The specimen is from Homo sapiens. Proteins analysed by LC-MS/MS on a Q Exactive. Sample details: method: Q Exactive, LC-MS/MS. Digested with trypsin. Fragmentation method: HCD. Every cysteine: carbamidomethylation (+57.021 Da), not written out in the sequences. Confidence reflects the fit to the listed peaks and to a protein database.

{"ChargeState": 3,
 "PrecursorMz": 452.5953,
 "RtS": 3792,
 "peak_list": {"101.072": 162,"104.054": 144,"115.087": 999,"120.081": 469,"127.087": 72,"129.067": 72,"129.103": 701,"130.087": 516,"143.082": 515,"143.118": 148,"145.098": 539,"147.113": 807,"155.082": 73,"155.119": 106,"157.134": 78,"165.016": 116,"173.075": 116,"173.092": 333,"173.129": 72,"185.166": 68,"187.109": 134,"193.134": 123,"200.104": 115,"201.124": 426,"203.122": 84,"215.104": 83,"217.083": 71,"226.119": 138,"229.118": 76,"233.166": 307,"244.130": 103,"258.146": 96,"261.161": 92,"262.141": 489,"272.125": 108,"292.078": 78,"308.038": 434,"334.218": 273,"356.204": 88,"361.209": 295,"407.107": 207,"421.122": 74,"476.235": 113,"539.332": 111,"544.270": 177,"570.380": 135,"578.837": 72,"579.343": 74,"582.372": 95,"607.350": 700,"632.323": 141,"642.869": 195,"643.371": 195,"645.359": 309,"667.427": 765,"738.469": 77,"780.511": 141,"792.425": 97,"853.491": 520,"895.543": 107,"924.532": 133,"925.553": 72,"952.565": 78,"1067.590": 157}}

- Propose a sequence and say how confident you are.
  {"AAGAARIIGVDVN(+0.98)K": 0.99}

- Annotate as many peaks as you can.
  {"a2": 115.087, "y1-H2O": 129.103, "y1-NH3": 130.087, "b2": 143.082, "y1": 147.113, "b3": 200.104, "y2-H2O": 244.130, "y2": 262.141, "int GVD": 272.125, "int GAAR": 356.204, "y3": 361.209, "y4": 476.235, "y11^2": 578.837, "y11^2+i": 579.343, "y12^2": 607.350, "y6": 632.323, "y13^2": 642.869, "y13^2+i": 643.371}

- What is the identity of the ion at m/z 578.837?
  m/z 578.837: y11^2, the last 11 residues (AARIIGVDVNK), charge 2+.

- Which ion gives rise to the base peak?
  Peak at m/z 115.087, assigned a2: the first 2 residues (AA), charge 1+, minus CO.